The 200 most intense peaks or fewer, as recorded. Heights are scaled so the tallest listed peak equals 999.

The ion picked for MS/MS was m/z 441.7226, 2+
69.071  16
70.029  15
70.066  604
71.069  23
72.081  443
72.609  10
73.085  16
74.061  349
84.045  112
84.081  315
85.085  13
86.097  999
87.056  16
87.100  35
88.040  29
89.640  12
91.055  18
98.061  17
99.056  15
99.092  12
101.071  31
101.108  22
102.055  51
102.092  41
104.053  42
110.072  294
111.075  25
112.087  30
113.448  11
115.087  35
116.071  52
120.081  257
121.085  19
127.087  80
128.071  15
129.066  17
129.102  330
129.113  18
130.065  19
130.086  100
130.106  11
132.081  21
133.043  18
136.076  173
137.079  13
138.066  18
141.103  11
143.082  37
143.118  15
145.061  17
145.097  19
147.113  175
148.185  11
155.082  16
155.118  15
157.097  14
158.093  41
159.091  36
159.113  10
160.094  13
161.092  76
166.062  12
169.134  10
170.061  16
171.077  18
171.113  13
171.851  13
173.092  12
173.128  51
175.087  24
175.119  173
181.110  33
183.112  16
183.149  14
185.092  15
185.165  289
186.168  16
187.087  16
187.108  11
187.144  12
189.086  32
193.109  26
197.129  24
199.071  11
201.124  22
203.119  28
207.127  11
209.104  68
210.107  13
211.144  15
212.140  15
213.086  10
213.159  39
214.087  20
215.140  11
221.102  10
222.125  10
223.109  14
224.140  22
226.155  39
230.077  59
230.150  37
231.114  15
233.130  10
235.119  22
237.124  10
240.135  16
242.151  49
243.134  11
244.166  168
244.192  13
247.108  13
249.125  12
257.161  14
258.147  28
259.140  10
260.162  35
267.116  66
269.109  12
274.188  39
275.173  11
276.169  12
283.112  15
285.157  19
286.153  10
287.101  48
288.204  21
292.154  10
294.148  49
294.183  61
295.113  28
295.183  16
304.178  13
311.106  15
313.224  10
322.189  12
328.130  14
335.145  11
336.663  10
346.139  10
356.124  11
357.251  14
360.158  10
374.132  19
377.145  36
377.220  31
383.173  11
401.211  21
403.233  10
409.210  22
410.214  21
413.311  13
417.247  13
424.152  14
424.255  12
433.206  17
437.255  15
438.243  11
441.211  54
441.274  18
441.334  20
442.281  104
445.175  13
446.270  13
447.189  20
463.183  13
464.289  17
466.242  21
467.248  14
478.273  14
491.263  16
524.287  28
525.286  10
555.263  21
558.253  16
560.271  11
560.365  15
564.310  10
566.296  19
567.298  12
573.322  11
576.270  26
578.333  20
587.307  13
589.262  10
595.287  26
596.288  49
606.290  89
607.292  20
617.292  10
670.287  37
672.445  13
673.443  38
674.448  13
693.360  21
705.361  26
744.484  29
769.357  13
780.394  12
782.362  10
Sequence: LVDNFM[Oxidation]K (60%); alternatively TSDNGLFK at M+1 (5%)
More than one peptide fits the precursor and some of the fragments.
Precursor neutral mass: 881.431 Da
Peaks accounted for (best match): immonium V (72.081) | immonium V 13C (73.085) | immonium K-NH3 (84.081) | immonium K-NH3 13C (85.085) | immonium L/I (86.097) | immonium N (87.056) | immonium L/I 13C (87.100) | immonium D (88.040) | immonium K (101.108) | immonium M (104.053) | immonium F (120.081) | immonium F 13C (121.085) | y1-H2O (129.102) | y1-NH3 (130.086) | y1 (147.113) | a2 (185.165) | a2 13C (186.168) | b2 (213.159) | y2-CH4SO (230.150) | y2 (294.148) | internal-DNF (377.145) | y3-CH4SO (377.220) | prec-NH3^2+ (433.206) | y4-CH4SO (491.263) | y4 (555.263) | y5-CH4SO (606.290) | y5-CH4SO 13C (607.292) | y5 (670.287) | y6-CH4SO (705.361) | y6 (769.357)

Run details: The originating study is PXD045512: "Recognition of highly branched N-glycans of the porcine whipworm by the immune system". Sampled organism(s): Trichuris suis. Peptides were generated by digestion with trypsin. The instrument was Q Exactive.